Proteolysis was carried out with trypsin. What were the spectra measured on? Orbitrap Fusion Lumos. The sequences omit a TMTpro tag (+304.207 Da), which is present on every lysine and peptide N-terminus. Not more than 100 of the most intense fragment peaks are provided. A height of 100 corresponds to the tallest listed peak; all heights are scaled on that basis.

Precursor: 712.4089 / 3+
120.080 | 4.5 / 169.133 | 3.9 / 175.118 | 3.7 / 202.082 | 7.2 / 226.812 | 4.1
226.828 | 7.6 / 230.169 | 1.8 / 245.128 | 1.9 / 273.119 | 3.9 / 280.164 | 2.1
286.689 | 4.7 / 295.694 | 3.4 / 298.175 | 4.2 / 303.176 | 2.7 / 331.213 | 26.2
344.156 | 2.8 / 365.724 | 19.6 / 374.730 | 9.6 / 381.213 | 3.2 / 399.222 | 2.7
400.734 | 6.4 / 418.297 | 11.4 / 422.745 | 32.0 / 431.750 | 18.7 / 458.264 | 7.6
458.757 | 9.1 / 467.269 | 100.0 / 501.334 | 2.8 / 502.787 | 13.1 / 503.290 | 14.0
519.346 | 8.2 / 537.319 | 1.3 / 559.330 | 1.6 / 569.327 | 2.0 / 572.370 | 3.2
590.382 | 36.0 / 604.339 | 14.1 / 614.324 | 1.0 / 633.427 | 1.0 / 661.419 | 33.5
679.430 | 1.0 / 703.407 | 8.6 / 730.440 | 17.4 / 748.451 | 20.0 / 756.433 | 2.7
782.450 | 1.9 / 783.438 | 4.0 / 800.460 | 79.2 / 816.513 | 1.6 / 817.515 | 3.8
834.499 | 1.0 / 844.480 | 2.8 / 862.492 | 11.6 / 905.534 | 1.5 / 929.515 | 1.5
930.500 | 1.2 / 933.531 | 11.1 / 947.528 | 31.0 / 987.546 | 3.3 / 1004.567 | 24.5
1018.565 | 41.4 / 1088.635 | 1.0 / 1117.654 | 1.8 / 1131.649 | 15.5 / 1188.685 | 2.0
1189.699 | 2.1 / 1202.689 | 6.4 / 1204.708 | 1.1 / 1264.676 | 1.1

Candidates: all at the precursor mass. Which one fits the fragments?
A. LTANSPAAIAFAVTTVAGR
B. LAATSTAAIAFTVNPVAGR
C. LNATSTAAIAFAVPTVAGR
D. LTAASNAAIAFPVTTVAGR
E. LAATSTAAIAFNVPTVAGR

Candidate D.

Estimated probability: 0.99
Fragment matches: y8 at 800.460 | y10 at 1018.565 | b3 at 590.382 | b4 at 661.419 | y9 at 947.528 | b8 at 1004.567 | b5 at 748.451 | b5-H2O at 730.440 | y11 at 1131.649 | y6 at 604.339 | y5 at 503.290 | b6 at 862.492 | b1 at 418.297 | b7 at 933.531 | y7 at 703.407 | b2 at 519.346 | internal SN at 202.082 | y12 at 1202.689 | y8++ at 400.734 | immonium F at 120.080 | internal PVT at 298.175 | y8-NH3 at 783.438 | internal ASN at 273.119 | y1 at 175.118 | b8-NH3 at 987.546 | b3-H2O at 572.370 | internal AASN at 344.156 | b2-H2O at 501.334 | b6-H2O at 844.480 | internal PVTT at 399.222 | y3 at 303.176 | internal PVT-H2O at 280.164 | b10 at 1188.685 | internal PVTTVA at 569.327 | y8-H2O at 782.450 | internal FP at 245.128 | b9 at 1117.654 | y9-H2O at 929.515 | a7 at 905.534 | y9-NH3 at 930.500 | a6 at 834.499 | a4 at 633.427